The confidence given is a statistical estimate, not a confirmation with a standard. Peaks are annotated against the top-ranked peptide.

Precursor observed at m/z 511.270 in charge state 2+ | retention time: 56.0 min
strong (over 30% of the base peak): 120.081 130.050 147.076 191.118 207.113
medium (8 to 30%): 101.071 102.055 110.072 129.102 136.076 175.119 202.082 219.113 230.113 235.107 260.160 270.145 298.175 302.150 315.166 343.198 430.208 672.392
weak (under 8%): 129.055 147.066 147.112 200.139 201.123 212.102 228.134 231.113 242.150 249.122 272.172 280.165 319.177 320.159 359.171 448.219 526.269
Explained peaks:
147.076	y1 +Q
260.160	y2 +L
219.113	b2 +AF
320.159	b3 +T
448.219	b4 +Q
130.050	y1-NH3
242.150	y2-H2O
302.150	b3-H2O
430.208	b4-H2O
191.118	a2
200.139	internal NL-CO
201.123	internal LS
202.082	internal SN
212.102	internal TQ-H2O
228.134	internal NL
230.113	internal TQ
231.113	internal FT-H2O
249.122	internal FT
315.166	internal LSN
343.198	internal TQL
101.071	immonium Q
120.081	immonium F
Plausible peptides:
* AFTQLSNLQ (prob. 99%)
Modified residues: none | Elemental formula: C45H72N12O15 | Share of listed intensity explained: 70% | Specificity: one end was not made by the enzyme | Order taken from the database: A1-F2, L5-N7

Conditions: Source organism: Homo sapiens. Proteins were proteolysed with trypsin. Fragmentation was carried out by HCD, with Q Exactive as the instrument.